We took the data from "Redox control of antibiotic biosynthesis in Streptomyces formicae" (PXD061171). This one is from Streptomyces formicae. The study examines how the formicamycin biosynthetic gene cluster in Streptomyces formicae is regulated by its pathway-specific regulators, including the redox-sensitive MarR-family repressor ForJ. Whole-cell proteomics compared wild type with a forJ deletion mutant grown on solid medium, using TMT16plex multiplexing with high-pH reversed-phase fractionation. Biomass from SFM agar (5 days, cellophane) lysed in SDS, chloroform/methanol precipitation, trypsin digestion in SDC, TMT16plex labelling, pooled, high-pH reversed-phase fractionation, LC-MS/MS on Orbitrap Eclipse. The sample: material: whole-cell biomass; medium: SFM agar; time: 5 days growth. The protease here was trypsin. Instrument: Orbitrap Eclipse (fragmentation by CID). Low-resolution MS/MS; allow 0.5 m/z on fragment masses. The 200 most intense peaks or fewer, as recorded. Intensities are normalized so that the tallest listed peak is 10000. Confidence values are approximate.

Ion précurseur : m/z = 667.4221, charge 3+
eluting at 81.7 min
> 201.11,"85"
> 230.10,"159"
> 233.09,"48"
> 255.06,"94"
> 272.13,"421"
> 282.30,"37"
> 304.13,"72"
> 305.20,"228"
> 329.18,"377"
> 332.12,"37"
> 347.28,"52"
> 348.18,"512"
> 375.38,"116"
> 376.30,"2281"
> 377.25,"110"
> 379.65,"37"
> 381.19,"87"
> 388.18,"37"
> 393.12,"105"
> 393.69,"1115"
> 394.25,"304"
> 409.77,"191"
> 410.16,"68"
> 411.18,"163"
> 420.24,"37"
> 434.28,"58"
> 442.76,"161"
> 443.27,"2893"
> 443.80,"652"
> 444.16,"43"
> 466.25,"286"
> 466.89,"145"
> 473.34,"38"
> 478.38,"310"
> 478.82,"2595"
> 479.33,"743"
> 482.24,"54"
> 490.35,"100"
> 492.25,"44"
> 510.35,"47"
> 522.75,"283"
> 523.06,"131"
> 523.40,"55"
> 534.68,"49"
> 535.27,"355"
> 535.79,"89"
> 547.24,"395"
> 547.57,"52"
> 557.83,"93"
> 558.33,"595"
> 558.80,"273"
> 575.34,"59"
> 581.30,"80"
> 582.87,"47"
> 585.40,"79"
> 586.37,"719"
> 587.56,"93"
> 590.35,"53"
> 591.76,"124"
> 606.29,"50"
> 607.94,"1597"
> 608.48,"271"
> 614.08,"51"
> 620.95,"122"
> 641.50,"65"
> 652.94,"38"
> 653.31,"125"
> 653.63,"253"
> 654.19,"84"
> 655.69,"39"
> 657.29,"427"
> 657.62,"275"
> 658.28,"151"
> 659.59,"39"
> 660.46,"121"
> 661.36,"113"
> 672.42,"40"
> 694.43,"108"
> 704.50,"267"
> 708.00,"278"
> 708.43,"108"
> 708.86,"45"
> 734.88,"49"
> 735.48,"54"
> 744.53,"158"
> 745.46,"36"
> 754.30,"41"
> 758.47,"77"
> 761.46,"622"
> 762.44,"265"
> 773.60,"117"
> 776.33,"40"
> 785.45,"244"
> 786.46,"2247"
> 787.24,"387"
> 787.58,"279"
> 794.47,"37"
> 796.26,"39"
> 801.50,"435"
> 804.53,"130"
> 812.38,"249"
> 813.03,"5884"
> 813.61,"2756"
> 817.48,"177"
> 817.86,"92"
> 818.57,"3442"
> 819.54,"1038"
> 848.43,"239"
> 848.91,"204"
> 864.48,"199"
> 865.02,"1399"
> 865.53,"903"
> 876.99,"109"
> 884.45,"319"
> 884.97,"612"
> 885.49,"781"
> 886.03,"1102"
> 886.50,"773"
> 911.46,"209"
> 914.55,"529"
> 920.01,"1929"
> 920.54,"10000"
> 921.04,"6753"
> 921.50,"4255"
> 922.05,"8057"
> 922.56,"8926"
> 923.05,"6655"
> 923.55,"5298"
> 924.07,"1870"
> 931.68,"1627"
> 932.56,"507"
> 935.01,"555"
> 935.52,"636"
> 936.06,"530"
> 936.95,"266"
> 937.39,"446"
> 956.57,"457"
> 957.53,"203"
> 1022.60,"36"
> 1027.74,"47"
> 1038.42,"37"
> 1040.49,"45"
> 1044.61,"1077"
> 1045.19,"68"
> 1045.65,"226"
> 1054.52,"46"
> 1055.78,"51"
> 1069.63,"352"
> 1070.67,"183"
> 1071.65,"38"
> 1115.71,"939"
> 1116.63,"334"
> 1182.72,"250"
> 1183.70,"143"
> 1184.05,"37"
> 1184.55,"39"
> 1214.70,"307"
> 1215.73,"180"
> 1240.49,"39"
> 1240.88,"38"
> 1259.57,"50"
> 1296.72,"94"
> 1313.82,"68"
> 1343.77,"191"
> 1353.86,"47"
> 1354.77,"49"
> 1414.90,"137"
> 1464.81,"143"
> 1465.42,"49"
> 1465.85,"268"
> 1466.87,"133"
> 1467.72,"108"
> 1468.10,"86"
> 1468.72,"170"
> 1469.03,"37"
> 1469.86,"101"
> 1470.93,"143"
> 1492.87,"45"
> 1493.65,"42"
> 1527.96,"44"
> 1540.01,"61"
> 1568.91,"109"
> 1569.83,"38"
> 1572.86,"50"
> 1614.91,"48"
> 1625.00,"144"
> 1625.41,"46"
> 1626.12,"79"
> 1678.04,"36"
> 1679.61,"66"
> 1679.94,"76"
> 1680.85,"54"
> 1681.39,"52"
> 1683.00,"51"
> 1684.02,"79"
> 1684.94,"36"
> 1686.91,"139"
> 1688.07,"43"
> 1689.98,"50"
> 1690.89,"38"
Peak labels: 272.13: y2, 704.50: y3, 761.46: y4, 818.57: y5, 931.68: y6, 1044.61: y7, 1115.71: y8, 1214.70: y9, 607.94: y9++, 708.00: y11++, 813.03: y13++, 376.30: b1, 586.37: b3, 657.29: b4, 786.46: b5, 393.69: b5++, 885.49: b6, 956.57: b7, 478.82: b7++, 1069.63: b8, 1182.72: b9, 865.02: b12++, 801.50: y5-NH3, 914.55: y6-NH3, 443.27: b6++ or y10-NH3+++, 377.25: b1 M+1, 587.56: b3 M+1, 762.44: y4 M+1, 819.54: y5 M+1, 932.56: y6 M+1, 957.53: b7 M+1, 1070.67: b8 M+1, 1116.63: y8 M+1, 1183.70: b9 M+1, 1215.73: y9 M+1
Top candidate: [TMTpro]-APLAEVALLGGK[TMTpro]PR [99%]
Molecular formula: C79[13C]14H160N20[15N]4O23
Theoretical neutral mass: 1999.2439 Da
Precursor mass error: +0.3 ppm
Share of listed intensity explained: 31%
Cleavages seen: 11 of 13
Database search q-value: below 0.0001
Source protein: Probable cytosol aminopeptidase (pepA, A0A291Q6F0)
Organism: Streptomyces formicae
Order not fixed by the main ion series: P2-L3, P13-R14